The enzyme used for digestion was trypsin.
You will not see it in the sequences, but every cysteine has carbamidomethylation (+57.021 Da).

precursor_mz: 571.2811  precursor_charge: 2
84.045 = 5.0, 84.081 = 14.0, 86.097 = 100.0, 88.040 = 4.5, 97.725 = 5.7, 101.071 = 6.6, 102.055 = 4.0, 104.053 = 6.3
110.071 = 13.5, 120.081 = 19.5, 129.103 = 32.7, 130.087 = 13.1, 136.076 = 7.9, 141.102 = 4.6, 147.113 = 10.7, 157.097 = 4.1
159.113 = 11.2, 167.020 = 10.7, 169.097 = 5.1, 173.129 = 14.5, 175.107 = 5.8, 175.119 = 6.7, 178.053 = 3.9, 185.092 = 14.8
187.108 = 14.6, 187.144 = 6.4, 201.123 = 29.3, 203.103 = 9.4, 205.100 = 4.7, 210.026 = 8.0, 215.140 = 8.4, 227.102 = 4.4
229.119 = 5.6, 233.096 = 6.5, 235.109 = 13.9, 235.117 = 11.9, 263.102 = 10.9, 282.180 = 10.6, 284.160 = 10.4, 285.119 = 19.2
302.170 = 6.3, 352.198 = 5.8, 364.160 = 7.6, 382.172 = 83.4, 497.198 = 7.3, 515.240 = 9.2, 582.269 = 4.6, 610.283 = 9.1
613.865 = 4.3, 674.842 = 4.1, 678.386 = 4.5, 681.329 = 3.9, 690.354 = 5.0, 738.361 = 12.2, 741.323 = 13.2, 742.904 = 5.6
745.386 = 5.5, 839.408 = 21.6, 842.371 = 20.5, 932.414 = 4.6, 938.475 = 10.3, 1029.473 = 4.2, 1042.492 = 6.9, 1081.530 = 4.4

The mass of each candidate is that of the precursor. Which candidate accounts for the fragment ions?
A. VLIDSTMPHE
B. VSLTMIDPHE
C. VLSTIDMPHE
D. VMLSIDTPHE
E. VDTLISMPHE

Option B: VSLTMIDPHE.

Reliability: firm, 99%
Peak identities: 84.045 [imm(E-H2O)], 86.097 [imm(L/I)], 88.040 [imm(D)], 102.055 [imm(E)], 104.053 [imm(M)], 110.071 [imm(H)], 159.113 [a2], 169.097 [b2-H2O], 173.129 [int(SL-CO)], 187.108 [b2], 187.144 [int(LT-CO)], 201.123 [int(SL)], 205.100 [int(TM-CO)], 215.140 [int(LT)], 229.119 [int(ID)], 233.096 [int(TM)], 235.117 [int(PH)], 282.180 [b3-H2O], 284.160 [int(SLT-H2O)], 285.119 [y2], 302.170 [int(SLT)], 364.160 [y3-H2O], 382.172 [y3], 497.198 [y4], 610.283 [y5], 741.323 [y6], 842.371 [y7], 1042.492 [y9]